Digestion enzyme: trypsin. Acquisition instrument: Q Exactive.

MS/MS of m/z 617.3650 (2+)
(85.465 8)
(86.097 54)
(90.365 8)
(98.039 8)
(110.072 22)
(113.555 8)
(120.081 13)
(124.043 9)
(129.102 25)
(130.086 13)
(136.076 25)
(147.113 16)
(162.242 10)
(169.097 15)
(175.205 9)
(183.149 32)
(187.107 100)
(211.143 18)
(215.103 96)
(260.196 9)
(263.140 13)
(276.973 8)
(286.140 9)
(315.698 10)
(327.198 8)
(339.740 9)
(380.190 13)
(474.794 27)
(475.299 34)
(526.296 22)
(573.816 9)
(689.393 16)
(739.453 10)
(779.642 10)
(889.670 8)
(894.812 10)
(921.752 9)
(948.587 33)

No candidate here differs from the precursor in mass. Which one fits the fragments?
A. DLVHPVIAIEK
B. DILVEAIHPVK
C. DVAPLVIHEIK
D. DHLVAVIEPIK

Pick C, DVAPLVIHEIK.

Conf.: 0.99
Fragment annotation: 147.11 [y1], 260.20 [y2], 526.30 [y4], 948.59 [y8], 474.79 [y8²⁺], 215.10 [b2], 286.14 [b3], 129.10 [y1-H2O], 130.09 [y1-NH3], 187.11 [a2], 169.10 [internal-AP], 183.15 [internal-PL-CO], 211.14 [internal-PL], 380.19 [internal-IHE], 689.39 [internal-PLVIHE], 86.10 [immonium L/I], 110.07 [immonium H]